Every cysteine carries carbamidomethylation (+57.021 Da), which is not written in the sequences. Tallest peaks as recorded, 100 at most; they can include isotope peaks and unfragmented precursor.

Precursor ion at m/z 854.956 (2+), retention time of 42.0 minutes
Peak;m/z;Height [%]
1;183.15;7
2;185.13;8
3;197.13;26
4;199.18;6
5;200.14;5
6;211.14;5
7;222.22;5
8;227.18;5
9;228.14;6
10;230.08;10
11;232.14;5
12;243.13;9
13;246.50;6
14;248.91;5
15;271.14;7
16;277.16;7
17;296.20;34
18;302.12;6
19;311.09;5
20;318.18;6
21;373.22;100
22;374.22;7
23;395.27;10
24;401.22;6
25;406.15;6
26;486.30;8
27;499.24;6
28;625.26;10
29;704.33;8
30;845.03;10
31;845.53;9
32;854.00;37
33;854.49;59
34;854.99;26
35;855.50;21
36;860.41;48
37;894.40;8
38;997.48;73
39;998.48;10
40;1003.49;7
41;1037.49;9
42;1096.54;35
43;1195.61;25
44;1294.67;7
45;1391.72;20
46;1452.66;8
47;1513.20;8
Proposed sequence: LGFPVVVHGVSEDPTR
Reliability: very high, 99%
Theoretical neutral mass: 1707.8944 Da | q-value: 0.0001
Fragment assignments:
ion	m/z
y3	373.22
y6	704.33
y8	860.41
y9	997.48
y9^2	499.24
y10	1096.54
y11	1195.61
y12	1294.67
y13	1391.72
b3	318.18
int(PV)	197.13
int(PVV)	296.20
int(PVVV)	395.27
int(GFPV)	401.22
y3 13C	374.22
y9 13C	998.48

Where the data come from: Experimental condition: organism: Escherichia coli prey with Bdellovibrio bacteriovorus predator; strain: B. bacteriovorus HD100 Δbd0875 on E. coli S17-1; material: empty bdelloplasts enriched by Percoll gradient; genotype: predator deletion of bd0875 (MIDAS adhesin). The proteins underwent trypsin digestion. Fragment spectra were generated by HCD and measured on Q Exactive.